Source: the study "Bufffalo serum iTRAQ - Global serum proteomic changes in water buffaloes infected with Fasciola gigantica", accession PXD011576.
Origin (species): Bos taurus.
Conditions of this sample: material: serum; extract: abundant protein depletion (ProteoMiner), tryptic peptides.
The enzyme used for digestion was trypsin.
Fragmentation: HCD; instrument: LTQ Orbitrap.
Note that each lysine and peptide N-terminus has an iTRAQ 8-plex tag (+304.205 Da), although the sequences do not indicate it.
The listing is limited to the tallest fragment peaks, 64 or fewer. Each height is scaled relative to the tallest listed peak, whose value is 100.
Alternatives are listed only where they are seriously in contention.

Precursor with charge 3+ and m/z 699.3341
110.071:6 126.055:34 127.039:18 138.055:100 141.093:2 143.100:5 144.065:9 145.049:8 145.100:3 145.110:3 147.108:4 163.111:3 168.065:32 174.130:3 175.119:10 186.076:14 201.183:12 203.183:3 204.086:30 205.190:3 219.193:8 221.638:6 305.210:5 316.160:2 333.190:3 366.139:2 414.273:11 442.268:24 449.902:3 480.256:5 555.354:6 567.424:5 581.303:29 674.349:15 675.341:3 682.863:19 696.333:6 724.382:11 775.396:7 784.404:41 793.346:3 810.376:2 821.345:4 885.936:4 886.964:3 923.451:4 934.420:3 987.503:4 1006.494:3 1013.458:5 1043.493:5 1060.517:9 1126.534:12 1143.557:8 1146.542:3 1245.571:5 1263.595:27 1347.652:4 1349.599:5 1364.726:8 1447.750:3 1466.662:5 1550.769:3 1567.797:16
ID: HLN(+730.26)DTFSAR picked at isotope +1, probability 90%
Modifications: an N-glycan of composition HexNAc2Hex2 on N3
Matched intensity: 60%
Neutral mass: 2094.980 Da (M+1 peak)
Ion assignments: 175.119 = y1 +R; 333.190 = y3 +SA; 480.256 = y4 +F; 581.303 = y5 +T; 696.333 = y6 +D; 810.376 = y7 +N; 923.451 = y8 +L; 442.268 = b1 +H; 221.638 = b1++; 555.354 = b2 +L; 316.160 = y3-NH3; 793.346 = y7-NH3; 414.273 = a1; 138.055 = HexNAc fragment; 144.065 = HexNAc fragment; 168.065 = HexNAc-2H2O; 186.076 = HexNAc-H2O; 204.086 = HexNAc; 366.139 = HexHexNAc; 682.863 = Y0++; 784.404 = Y1++; 885.936 = Y2++; 1364.726 = Y0; 1567.797 = Y1; 110.071 = imm. H; 305.210 = tag ion